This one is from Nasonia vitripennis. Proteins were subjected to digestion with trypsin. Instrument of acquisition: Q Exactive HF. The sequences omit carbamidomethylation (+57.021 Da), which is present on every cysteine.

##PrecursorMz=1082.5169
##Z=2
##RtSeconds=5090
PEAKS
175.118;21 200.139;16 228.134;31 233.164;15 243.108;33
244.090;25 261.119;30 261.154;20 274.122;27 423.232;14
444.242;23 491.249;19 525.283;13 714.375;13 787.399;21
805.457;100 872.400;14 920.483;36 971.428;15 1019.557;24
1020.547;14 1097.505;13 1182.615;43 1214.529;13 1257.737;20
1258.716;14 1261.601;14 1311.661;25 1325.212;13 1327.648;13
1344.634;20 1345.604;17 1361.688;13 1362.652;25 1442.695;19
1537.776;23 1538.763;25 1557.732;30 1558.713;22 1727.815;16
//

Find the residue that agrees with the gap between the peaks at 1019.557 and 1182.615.
The gap is 163.058, which matches tyrosine (Y), residue mass 163.063.

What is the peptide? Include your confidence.
LCYGLDMEYVDPTAITFR
Conf.: 0.90
Close rivals: none

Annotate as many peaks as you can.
{"175.118": "y1", "423.232": "y3", "805.457": "y7", "920.483": "y8", "1019.557": "y9", "1182.615": "y10", "1311.661": "y11", "1442.695": "y12", "1557.732": "y13", "1727.815": "y15", "274.122": "b2"}

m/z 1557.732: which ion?
m/z 1557.732, ion y13, the last 13 residues (DMEYVDPTAITFR), charge 1+.

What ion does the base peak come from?
Ion y7 is the peak at m/z 805.457: the last 7 residues (PTAITFR), charge 1+.

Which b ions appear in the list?
b2.